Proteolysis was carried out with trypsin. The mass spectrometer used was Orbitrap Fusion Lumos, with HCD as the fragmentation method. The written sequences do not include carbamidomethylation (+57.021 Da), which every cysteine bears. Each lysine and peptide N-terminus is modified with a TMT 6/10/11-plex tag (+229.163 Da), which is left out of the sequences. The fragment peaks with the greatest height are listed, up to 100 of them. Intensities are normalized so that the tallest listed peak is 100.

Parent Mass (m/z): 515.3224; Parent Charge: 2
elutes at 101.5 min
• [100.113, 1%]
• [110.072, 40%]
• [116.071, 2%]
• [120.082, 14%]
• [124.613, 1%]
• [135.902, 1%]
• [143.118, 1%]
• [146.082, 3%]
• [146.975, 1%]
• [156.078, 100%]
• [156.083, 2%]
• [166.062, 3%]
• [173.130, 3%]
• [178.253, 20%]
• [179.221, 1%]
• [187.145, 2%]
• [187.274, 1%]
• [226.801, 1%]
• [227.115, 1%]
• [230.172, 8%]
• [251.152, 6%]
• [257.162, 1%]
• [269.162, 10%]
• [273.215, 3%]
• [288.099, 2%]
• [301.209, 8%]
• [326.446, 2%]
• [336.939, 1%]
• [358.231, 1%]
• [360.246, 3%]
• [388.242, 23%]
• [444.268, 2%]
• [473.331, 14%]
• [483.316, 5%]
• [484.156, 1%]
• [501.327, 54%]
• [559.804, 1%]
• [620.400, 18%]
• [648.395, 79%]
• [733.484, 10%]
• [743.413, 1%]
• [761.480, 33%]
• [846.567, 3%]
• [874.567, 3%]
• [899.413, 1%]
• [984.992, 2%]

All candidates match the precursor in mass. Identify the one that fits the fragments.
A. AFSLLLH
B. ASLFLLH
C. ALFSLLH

(B)
Matches (b and y ions) = 6 for A, 8 for B and 6 for C.

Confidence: near certain
Fragment matches:
* 110.072 = Imm-H
* 120.082 = Imm-F
* 156.078 = y(1)
* 230.172 = cleaved tag
* 251.152 = y(2)-H2O
* 269.162 = y(2)
* 273.215 = a(1)
* 301.209 = b(1)
* 360.246 = a(2)
* 388.242 = b(2)
* 473.331 = a(3)
* 483.316 = b(3)-H2O
* 501.327 = b(3)
* 620.400 = a(4)
* 648.395 = b(4)
* 733.484 = a(5)
* 761.480 = b(5)
* 846.567 = a(6)
* 874.567 = b(6)